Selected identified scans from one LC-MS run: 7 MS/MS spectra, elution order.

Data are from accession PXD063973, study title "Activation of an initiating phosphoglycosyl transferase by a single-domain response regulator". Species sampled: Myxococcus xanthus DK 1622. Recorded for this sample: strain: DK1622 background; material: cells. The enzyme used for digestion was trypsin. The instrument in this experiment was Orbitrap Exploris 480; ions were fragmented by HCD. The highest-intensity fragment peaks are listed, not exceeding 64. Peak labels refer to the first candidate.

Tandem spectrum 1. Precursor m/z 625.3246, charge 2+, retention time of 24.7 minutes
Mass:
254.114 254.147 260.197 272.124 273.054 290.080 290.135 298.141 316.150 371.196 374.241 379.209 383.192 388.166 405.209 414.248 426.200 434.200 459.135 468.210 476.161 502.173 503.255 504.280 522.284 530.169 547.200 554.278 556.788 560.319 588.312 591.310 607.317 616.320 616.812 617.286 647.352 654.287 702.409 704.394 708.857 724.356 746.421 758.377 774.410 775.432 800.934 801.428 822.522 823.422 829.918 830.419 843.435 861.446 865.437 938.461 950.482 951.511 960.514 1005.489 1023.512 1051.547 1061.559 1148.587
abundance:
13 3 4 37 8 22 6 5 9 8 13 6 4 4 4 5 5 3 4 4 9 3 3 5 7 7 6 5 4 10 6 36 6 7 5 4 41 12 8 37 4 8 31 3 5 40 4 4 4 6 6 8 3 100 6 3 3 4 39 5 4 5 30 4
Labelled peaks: 260.20 (y2 +LK), 374.24 (y3 +N), 560.32 (y4 +W), 647.35 (y5 +S), 746.42 (y6 +V), 861.45 (y7 +D), 960.51 (y8 +V), 1061.56 (y9 +T), 1148.59 (y10 +S), 290.14 (b3 +TST), 843.44 (y7-18), 522.28 (y9-18(2+)), 272.12 (b3-18), 371.20 (b4-18), 616.32 (p-18(2+)), 616.81 (p-17(2+)), 298.14 (internal TVD-18), 316.15 (internal TVD)
Interpretation: TSTVDVSWNLK
Posterior probability: 99%
Calculated mass: 1248.6350 Da | Mass error: -0.3 ppm | Backbone bonds with an ion: 9 of 10

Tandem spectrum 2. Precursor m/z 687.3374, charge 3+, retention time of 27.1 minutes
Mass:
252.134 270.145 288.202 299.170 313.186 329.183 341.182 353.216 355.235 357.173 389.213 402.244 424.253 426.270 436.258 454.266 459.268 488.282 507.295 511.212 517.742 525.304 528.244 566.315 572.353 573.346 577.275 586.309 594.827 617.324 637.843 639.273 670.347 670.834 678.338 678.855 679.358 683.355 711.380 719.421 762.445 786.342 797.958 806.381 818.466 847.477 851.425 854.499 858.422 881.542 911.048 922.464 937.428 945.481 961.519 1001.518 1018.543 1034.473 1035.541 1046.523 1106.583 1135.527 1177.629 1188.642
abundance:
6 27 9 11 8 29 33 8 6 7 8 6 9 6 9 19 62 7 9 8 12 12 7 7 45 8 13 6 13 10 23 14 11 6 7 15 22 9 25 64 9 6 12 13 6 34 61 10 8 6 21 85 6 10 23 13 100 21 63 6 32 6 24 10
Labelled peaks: 389.21 (y3 +NQK), 577.28 (y5 +GM), 806.38 (y7 +TQ), 937.43 (y8 +M), 1034.47 (y9 +P), 517.74 (y9(2+)), 1135.53 (y10 +T), 683.36 (b8)
Interpretation: VGAVAPGMIETPMTQGMNQK
Posterior probability: 90%
Calculated mass: 2058.9901 Da | Mass error: +0.2 ppm | Backbone bonds with an ion: 7 of 19

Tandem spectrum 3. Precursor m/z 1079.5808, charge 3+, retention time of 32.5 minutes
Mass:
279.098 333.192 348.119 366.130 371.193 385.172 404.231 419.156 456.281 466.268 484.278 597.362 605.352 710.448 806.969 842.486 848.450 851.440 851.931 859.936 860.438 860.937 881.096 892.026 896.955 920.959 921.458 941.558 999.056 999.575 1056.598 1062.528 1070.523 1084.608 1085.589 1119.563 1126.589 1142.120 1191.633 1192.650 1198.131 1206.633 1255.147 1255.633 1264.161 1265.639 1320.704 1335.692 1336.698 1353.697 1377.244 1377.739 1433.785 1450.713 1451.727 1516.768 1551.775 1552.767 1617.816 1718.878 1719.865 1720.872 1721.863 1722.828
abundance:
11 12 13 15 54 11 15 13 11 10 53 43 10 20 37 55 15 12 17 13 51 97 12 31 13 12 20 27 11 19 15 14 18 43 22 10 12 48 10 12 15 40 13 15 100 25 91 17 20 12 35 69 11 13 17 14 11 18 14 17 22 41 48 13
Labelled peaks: 806.97 (y17(2+)), 842.49 (y18(2+) +A), 892.03 (y19(2+) +V), 941.56 (y20(2+) +V), 999.06 (y21(2+) +D), 1084.61 (y23(2+) +GN), 1142.12 (y24(2+) +D), 1206.63 (y25(2+) +E), 1264.16 (y26(2+) +D), 1320.70 (y27(2+) +L), 1377.24 (y28(2+) +L), 1433.79 (y29(2+) +L), 371.19 (b3 +IEQ), 484.28 (b4 +L), 597.36 (b5 +L), 710.45 (b6 +L), 1721.86 (b16), 1198.13 (y25-17(2+)), 1255.15 (y26-18(2+)), 1255.63 (y26-17(2+)), 466.27 (b4-18), 456.28 (a4), 1377.74 (y28(2+) M+1)
Interpretation: IEQLLLDEDGNDVVAPLSVAARPAAPAPAAPR
Posterior probability: 90%
Calculated mass: 3235.7201 Da | Mass error: +0.1 ppm | Backbone bonds with an ion: 13 of 31

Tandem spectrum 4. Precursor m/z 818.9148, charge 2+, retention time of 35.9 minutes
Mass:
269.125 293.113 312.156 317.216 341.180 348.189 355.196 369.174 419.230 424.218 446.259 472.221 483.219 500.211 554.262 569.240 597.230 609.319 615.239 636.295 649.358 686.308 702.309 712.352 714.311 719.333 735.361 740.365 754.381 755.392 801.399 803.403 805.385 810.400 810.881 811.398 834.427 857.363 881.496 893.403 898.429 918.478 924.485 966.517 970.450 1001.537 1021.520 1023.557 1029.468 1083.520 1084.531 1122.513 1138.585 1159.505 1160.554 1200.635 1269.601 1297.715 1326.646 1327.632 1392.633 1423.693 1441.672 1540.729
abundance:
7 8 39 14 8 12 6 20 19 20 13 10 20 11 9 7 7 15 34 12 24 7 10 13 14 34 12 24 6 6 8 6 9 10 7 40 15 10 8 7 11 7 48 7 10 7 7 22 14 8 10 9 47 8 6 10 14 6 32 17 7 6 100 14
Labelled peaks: 857.36 (y7), 970.45 (y8 +L), 1083.52 (y9 +I), 1269.60 (y11 +SV), 1326.65 (y12 +G), 1423.69 (y13 +P), 712.35 (y13(2+)), 649.36 (b7-18), 810.40 (p-17(2+)), 1084.53 (y9 M+1)
Interpretation: VNPGSVILSGEMMFR
Posterior probability: 90%
Calculated mass: 1635.8113 Da | Mass error: +2.3 ppm | Backbone bonds with an ion: 6 of 14

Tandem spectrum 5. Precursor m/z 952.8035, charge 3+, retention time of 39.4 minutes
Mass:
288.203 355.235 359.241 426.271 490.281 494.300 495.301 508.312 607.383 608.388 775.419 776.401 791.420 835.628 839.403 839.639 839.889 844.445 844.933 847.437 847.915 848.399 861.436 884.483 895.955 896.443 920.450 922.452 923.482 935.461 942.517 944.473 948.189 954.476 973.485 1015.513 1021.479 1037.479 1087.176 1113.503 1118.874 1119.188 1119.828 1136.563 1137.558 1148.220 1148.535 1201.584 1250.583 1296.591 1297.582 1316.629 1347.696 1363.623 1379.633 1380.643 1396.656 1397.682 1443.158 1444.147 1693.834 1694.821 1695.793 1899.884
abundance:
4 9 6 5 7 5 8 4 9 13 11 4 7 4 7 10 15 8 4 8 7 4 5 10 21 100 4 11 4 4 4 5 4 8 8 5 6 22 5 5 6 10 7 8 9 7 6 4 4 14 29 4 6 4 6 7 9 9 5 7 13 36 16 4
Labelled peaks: 288.20 (y2 +LR), 359.24 (y3 +A), 490.28 (y4 +M), 775.42 (y7 +GEV), 922.45 (y8 +M[Oxidation]), 1037.48 (y9 +D), 1136.56 (y10 +V), 1379.63 (y12 +NE), 355.24 (b3 +LIQ), 426.27 (b4 +A), 884.48 (b9), 1015.51 (b10 +M), 973.49 (y9-64), 1201.58 (y11-64), 1137.56 (y10 M+1), 1380.64 (y12 M+1)
Interpretation: LIQAQSTAAMLTTFNEVDM[Oxidation]GEVMALR
Posterior probability: 90%
Calculated mass: 2855.3867 Da | Mass error: +0.7 ppm | Backbone bonds with an ion: 12 of 25

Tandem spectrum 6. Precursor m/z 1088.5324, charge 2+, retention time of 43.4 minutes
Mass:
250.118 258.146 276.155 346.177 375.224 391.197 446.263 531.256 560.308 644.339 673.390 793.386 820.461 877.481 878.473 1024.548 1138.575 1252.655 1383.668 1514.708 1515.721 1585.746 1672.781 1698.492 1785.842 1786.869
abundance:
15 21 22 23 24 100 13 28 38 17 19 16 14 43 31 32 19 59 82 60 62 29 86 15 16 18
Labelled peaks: 276.16 (y2 +EK), 375.22 (y3 +V), 446.26 (y4 +A), 560.31 (y5 +N), 673.39 (y6 +L), 820.46 (y7 +F), 877.48 (y8 +G), 1024.55 (y9 +F), 1138.58 (y10 +N), 1252.66 (y11 +N), 1383.67 (y12 +M), 1514.71 (y13 +M), 1585.75 (y14 +A), 1672.78 (y15 +S), 1785.84 (y16 +L), 391.20 (b3 +LNY), 793.39 (b7), 258.15 (y2-18), 644.34 (b6-18), 1515.72 (y13 M+1)
Interpretation: LNYLSAMMNNFGFLNAVEK
Posterior probability: 99%
Calculated mass: 2175.0493 Da | Mass error: +0.4 ppm | Backbone bonds with an ion: 15 of 18

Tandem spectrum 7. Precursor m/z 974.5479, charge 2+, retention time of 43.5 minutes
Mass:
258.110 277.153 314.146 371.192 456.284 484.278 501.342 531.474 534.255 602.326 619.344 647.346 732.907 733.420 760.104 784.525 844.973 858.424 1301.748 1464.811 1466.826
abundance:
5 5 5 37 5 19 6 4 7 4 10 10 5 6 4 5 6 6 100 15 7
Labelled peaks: 501.34 (y5), 784.53 (y8 +VLA), 1301.75 (y13), 1464.81 (y14 +Y), 732.91 (y14(2+)), 371.19 (b3 +LEQ), 484.28 (b4 +L), 647.35 (b5 +Y), 844.97 (y16-17(2+)), 456.28 (a4), 619.34 (a5), 258.11 (internal EQ), 277.15 (internal LY), 534.26 (internal EQLY)
Interpretation: LEQLYPFASDVLAGLIAK
Posterior probability: 90%
Calculated mass: 1947.0717 Da | Mass error: +4.9 ppm | Backbone bonds with an ion: 5 of 17